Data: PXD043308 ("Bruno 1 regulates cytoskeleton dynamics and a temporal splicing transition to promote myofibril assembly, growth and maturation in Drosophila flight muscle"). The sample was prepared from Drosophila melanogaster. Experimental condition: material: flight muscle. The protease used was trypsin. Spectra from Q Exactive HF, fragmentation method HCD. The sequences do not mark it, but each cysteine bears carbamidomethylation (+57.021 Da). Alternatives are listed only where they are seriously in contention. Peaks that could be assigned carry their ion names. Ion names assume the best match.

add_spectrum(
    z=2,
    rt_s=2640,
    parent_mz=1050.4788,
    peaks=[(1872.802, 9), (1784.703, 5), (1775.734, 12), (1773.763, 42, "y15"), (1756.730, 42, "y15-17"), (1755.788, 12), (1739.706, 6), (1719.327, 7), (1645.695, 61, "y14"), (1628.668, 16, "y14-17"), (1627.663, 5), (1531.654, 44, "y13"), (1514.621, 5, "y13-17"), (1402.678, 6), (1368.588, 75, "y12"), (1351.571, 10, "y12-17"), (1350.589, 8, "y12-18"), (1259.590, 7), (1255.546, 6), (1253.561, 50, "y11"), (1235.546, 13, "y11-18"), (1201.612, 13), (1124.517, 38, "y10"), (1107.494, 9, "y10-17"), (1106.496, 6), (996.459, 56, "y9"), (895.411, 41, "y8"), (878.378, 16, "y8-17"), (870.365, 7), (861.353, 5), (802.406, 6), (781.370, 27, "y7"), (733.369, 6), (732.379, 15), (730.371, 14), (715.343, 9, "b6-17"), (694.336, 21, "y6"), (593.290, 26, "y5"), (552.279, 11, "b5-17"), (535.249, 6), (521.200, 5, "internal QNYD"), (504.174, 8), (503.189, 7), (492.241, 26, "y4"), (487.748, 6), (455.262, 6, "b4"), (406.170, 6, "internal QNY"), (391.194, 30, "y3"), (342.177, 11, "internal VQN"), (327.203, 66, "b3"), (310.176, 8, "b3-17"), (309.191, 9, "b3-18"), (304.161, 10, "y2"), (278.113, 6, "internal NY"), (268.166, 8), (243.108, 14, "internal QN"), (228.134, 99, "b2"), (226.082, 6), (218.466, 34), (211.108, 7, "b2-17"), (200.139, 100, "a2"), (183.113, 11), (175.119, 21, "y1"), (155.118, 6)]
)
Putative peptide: NLVQNYDEQTNSTTTSER
Reliability: very strong
Modified residues: none; Chemical formula: C84H134N26O37; Calculated mass: 2098.9403 Da; Mass error: +1.3 ppm; Explained intensity: 81%; Observed mass: 2098.943 Da; Stretches of unproven order: N1-L2